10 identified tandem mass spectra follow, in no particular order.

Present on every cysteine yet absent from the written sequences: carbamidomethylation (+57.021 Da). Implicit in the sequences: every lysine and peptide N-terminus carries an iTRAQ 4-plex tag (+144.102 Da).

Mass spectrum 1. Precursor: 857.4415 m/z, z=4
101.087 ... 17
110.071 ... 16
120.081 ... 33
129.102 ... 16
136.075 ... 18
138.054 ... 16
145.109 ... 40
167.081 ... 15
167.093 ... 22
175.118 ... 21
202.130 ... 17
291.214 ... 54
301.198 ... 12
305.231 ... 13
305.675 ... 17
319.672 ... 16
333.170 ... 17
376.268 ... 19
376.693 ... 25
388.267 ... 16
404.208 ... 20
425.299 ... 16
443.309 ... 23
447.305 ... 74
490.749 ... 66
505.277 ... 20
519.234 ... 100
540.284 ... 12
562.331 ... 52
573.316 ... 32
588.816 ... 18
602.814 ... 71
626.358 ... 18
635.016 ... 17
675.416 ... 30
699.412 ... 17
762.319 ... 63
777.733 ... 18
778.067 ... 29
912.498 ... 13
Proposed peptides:
  GMADQDGLKPTIDKPSEDSPPLEMLGPR 90%
Peak identities: 145.109: intact tag, 175.118: y(1), 202.130: b(1), 333.170: b(2), 404.208: b(3), 443.309: internal GLK, 505.277: y(9)^2, 519.234: b(4), 540.284: y(10)-NH3^2, 573.316: y(5), 602.814: b(9)^2, 635.016: b(14)^3, 699.412: internal PTIDK, 762.319: b(6), 777.733: b(18)^3, 778.067: b(18)^3+i, 912.498: y(8)

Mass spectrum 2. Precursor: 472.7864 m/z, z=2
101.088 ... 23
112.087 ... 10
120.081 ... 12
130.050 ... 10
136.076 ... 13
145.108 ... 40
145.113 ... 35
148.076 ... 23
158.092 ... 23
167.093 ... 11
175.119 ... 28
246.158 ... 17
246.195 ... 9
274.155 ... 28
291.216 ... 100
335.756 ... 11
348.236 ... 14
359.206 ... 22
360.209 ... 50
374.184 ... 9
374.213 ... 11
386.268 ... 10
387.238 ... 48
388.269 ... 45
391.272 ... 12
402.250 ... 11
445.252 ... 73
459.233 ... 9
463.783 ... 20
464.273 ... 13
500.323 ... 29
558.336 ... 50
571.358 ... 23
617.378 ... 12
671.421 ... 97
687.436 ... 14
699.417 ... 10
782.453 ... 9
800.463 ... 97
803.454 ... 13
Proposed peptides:
  ELIAQAR 99%
Peak identities: 112.087: imm R-NH3, 145.108: intact tag, 158.092: y(1)-NH3, 175.119: y(1), 246.158: y(2), 274.155: b(1), 374.213: y(3), 387.238: b(2), 445.252: y(4), 463.783: prec-H2O^2, 464.273: prec-NH3^2, 500.323: b(3), 558.336: y(5), 571.358: b(4), 671.421: y(6), 699.417: b(5)

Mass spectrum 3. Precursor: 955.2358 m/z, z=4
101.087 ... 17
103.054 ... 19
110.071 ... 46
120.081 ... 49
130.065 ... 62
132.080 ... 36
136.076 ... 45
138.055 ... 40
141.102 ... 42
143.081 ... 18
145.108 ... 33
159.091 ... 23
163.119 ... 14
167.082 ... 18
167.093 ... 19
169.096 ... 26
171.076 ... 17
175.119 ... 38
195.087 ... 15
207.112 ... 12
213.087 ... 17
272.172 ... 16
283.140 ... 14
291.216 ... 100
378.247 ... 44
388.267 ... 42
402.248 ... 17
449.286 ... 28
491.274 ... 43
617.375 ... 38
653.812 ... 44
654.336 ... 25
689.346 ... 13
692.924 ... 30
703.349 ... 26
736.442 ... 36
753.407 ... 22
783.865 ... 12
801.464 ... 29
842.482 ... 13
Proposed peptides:
  AFQYVETHGEVCPANWTPDSPTIKPSPAASK 90%
Peak identities: 110.071: imm H, 120.081: imm F, 136.076: imm Y, 141.102: internal PA-CO, 143.081: internal AA, 145.108: intact tag, 159.091: imm W, 167.093: internal HG-CO, 169.096: internal PA, 195.087: internal HG, 213.087: internal PD, 283.140: internal PAN, 291.216: y(1), 378.247: y(2), 449.286: y(3), 491.274: b(3), 617.375: y(5), 653.812: b(10)^2, 654.336: b(4), 692.924: y(11)^2, 703.349: b(11)^2, 736.442: y(12)^2, 753.407: b(5), 801.464: y(7), 842.482: y(14)^2

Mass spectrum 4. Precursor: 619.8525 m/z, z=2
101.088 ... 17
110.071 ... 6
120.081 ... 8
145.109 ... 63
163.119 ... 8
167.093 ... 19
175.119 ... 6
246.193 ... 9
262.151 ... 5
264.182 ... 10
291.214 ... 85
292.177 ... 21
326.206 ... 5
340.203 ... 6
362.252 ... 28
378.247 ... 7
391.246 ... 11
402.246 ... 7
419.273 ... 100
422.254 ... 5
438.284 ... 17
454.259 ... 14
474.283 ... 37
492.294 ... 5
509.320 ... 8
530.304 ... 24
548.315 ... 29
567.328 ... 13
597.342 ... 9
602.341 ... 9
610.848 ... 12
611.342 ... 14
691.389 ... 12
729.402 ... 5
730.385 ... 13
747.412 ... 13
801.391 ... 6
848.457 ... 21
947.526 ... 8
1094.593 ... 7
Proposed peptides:
  FVTQAEGAK 99%
Peak identities: 120.081: imm F, 145.109: intact tag, 264.182: a(1), 291.214: y(1), 292.177: b(1), 362.252: y(2), 391.246: b(2), 402.246: y(3)-NH3, 419.273: y(3), 474.283: b(3)-H2O, 492.294: b(3), 530.304: y(4)-H2O, 548.315: y(4), 602.341: b(4)-H2O, 610.848: prec-H2O^2, 611.342: prec-NH3^2, 691.389: b(5), 729.402: y(6)-H2O, 730.385: y(6)-NH3, 747.412: y(6), 848.457: y(7), 947.526: y(8)

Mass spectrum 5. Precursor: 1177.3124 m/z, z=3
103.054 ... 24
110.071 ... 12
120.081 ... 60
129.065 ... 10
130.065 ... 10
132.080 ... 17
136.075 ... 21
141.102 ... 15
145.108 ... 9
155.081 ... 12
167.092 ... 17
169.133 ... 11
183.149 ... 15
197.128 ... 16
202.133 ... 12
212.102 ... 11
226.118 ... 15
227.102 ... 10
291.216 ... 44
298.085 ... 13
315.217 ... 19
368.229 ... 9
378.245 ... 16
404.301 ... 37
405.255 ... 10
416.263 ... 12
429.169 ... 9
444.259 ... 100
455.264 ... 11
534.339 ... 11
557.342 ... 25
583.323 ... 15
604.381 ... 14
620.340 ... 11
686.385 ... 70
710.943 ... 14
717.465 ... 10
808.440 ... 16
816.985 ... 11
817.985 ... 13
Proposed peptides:
  GLELEPGAGLFVAQAGGADPDKFQGVIAELK 90%
Peak identities: 120.081: imm F, 129.065: internal GA, 155.081: internal PG, 202.133: b(1), 226.118: internal PGA, 227.102: internal EP, 291.216: y(1), 315.217: b(2), 404.301: y(2), 416.263: a(3), 444.259: b(3), 557.342: b(4), 604.381: y(4), 686.385: b(5), 710.943: y(10)^2, 717.465: y(5), 816.985: y(12)^2

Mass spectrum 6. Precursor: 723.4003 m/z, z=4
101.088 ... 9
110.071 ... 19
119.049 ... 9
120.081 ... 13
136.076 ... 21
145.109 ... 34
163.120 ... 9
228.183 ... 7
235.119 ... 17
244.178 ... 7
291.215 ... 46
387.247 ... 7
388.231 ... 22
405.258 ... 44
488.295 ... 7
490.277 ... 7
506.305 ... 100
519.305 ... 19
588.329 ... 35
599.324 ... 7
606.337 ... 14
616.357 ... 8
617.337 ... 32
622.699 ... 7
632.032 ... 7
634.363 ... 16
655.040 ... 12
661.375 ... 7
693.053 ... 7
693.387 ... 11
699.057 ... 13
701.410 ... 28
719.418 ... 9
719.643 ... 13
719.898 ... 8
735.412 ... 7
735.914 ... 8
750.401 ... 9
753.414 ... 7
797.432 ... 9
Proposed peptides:
  VFQSLPHENKPLTLSNYQTNK 99%
Peak identities: 110.071: imm H, 120.081: imm F, 136.076: imm Y, 145.109: intact tag, 235.119: internal PH, 244.178: b(1), 291.215: y(1), 387.247: y(2)-H2O, 388.231: y(2)-NH3, 405.258: y(2), 488.295: y(3)-H2O, 490.277: b(10)^3, 506.305: y(3), 519.305: b(3), 588.329: b(4)-H2O, 606.337: b(4), 616.357: y(4)-H2O, 617.337: y(4)-NH3, 634.363: y(4), 701.410: b(5)-H2O, 719.418: b(5), 750.401: internal PHENK, 797.432: y(5)

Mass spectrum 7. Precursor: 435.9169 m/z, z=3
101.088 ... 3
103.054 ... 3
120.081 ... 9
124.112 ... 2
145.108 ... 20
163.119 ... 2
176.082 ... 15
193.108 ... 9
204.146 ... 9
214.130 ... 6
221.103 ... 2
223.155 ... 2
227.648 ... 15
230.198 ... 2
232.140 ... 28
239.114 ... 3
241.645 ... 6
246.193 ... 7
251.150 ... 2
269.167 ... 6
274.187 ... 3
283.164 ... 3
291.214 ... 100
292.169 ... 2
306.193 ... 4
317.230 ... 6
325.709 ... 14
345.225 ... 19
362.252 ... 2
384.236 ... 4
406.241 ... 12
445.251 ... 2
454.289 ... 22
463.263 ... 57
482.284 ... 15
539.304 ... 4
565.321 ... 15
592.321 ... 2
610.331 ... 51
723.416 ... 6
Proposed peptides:
  SLHTLFGDK 99%
Peak identities: 120.081: imm F, 145.108: intact tag, 204.146: a(1), 221.103: internal HT-H2O, 223.155: internal LH-CO, 232.140: b(1), 239.114: internal HT, 241.645: b(3)^2, 251.150: internal LH, 274.187: y(1)-NH3, 283.164: b(4)-H2O^2, 291.214: y(1), 292.169: b(4)^2, 317.230: a(2), 345.225: b(2), 406.241: y(2), 445.251: y(3)-H2O, 454.289: a(3), 463.263: y(3), 482.284: b(3), 565.321: b(4)-H2O, 592.321: y(4)-H2O, 610.331: y(4), 723.416: y(5)

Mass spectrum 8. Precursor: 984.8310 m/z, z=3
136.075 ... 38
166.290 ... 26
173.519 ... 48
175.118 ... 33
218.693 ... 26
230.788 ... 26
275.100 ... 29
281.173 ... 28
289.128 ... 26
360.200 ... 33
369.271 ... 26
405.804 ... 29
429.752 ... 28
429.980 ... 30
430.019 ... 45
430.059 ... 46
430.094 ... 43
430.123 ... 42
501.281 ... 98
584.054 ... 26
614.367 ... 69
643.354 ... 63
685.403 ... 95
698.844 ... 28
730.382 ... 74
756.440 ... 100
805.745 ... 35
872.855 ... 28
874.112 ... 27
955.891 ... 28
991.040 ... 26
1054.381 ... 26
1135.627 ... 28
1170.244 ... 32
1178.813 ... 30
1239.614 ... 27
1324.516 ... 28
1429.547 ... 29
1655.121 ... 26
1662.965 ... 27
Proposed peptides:
  VEQIAAIAQELNELDYYDSPSVNAR 90%
Peak identities: 136.075: imm Y, 175.118: y(1), 360.200: y(3), 501.281: b(3), 614.367: b(4), 643.354: y(6), 685.403: b(5), 730.382: y(7), 756.440: b(6)

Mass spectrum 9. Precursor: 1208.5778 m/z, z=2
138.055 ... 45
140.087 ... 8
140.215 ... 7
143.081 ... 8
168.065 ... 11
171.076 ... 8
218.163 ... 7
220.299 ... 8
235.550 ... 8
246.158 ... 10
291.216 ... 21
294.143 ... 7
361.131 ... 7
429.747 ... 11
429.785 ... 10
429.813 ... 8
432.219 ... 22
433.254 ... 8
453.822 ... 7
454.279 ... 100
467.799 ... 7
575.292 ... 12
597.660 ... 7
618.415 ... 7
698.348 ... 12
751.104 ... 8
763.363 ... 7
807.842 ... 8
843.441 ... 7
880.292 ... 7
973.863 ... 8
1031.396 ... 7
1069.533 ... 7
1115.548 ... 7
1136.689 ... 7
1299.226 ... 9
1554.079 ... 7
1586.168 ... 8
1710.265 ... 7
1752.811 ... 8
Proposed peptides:
  TSQNSELNNMQDLVEDYK 90%
Peak identities: 218.163: a(1), 246.158: b(1), 291.216: y(1), 433.254: a(3), 454.279: y(2), 575.292: b(4), 698.348: y(4)

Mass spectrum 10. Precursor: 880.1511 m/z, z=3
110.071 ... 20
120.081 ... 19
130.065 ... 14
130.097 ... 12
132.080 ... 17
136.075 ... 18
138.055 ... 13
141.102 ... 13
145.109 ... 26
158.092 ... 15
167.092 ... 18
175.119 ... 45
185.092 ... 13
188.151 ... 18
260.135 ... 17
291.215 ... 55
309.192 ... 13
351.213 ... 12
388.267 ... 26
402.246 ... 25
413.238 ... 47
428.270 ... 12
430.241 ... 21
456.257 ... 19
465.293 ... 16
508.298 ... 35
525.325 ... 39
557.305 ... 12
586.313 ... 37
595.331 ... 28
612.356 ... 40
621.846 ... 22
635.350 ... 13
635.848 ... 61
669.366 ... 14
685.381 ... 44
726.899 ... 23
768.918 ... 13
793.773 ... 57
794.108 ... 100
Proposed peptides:
  DTLTSRPAQGVVTTLENVSPPRR 90%
Peak identities: 145.109: intact tag, 158.092: y(1)-NH3, 175.119: y(1), 185.092: internal SP, 260.135: b(1), 351.213: internal PPR, 413.238: y(7)^2, 428.270: y(3), 456.257: b(3)-H2O, 508.298: y(4)-NH3, 525.325: y(4), 557.305: b(4)-H2O, 586.313: b(10)^2, 595.331: y(5)-NH3, 612.356: y(5), 635.350: y(11)^2, 635.848: b(11)^2, 685.381: b(12)^2, 726.899: b(13)-H2O^2, 793.773: y(22)^3, 794.108: y(22)^3+i

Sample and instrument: Sample organism: Homo sapiens. The study examines the proteomic basis of intracranial aneurysm formation, rupture and subsequent cerebral vasospasm. Pooled brain vessel tissue and serum from three patient subgroups with intracranial aneurysm and a control group without cerebrovascular disorder were compared by iTRAQ labelling, with each run holding all four groups. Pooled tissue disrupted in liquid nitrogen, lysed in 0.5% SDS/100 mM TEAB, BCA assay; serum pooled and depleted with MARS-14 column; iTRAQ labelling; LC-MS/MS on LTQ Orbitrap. Recorded for this sample: material: brain vessel tissue; groups in itraq mix: control and three intracranial aneurysm subgroups (pooled). Digested with trypsin. Precursors were fragmented using HCD; instrument: LTQ Orbitrap.